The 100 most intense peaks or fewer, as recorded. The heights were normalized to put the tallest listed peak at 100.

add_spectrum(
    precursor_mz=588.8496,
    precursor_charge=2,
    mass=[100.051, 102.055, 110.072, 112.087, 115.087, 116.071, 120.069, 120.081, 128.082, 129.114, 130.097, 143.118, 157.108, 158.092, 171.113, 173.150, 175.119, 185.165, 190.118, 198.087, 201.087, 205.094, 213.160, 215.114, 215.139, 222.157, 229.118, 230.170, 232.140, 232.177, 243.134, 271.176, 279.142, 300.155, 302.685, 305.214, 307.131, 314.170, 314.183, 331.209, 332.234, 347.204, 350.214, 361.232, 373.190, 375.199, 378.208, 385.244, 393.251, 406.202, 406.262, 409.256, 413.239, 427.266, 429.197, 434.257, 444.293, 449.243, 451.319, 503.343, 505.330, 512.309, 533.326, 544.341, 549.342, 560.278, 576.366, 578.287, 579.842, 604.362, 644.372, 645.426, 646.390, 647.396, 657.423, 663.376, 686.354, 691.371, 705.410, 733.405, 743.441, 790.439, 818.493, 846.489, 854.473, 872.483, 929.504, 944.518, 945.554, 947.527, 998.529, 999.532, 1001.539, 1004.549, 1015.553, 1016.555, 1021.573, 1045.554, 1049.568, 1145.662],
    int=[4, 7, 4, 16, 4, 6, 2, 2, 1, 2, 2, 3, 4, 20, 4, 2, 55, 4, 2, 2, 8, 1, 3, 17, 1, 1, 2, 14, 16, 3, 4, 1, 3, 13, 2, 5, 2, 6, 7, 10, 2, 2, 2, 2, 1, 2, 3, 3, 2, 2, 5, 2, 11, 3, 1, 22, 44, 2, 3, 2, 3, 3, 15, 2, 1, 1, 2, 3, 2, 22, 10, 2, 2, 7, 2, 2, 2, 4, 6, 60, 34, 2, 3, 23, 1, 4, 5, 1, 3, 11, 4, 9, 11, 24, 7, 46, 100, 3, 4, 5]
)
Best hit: [TMTpro]-EVAELVGR
Probability: 99%
Other contenders: -
Modifications: a TMTpro tag on the N-terminus; Chemical formula: C45[13C]7H90N12[15N]2O16; Calculated mass: 1175.6835 Da; Share of listed intensity explained: 57%; Cleavages seen: 7 of 7; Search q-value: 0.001; Measured neutral mass: 1175.685 Da; Residues whose order the peaks leave open: none
Peaks accounted for: 102.055 (E immonium); 112.087 (R-NH3 immonium); 129.114 (R immonium); 143.118 (int. VA-CO); 157.108 (y1-H2O); 158.092 (y1-NH3); 171.113 (int. VA); 175.119 (y1); 185.165 (int. LV-CO); 201.087 (int. AE); 213.160 (int. LV); 215.114 (y2-NH3); 215.139 (int. EL-CO); 232.140 (y2); 243.134 (int. EL); 300.155 (int. VAE); 305.214 (whole tag); 314.170 (int. AEL); 314.183 (y3-NH3); 331.209 (y3); 406.262 (a1); 413.239 (int. VAEL); 427.266 (y4-NH3); 434.257 (b1); 444.293 (y4); 505.330 (a2); 533.326 (b2); 576.366 (a3); 579.842 (parent-H2O++); 604.362 (b3); 644.372 (y6); 705.410 (a4); 733.405 (b4); 743.441 (y7); 818.493 (a5); 846.489 (b5); 945.554 (b6)

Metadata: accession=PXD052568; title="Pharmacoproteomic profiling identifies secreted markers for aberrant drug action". The sample originates from Homo sapiens. Sample conditions: strain: HepaRG. Digestion: trypsin.